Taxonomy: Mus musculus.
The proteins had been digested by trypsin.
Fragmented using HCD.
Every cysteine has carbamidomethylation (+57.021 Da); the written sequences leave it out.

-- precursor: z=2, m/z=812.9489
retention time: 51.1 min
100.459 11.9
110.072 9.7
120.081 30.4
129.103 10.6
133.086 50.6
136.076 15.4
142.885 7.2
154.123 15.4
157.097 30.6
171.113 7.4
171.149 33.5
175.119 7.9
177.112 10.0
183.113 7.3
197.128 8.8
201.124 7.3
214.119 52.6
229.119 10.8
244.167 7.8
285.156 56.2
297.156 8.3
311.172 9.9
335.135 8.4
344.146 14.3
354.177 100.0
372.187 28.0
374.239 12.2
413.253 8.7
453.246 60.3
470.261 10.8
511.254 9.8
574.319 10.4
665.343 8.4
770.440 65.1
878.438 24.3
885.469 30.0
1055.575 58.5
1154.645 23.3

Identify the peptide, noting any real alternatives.
(+43.01)-LGASVVGIDPVAENIK
Chance of being right: 90%

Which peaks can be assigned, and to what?
129.103 a1; 157.097 b1; 171.113 internal GI; 197.128 internal PV; 201.124 internal ID-CO; 214.119 b2; 229.119 internal ID; 285.156 b3; 354.177 b4-H2O; 372.187 b4; 374.239 y3; 453.246 b5-H2O; 511.254 internal PVAEN; 574.319 y5; 770.440 y7; 885.469 y8; 1055.575 y10; 1154.645 y11

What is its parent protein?
Ubiquinone biosynthesis O-methyltransferase, mitochondrial (Coq3, Q8BMS4), residues 168 to 183.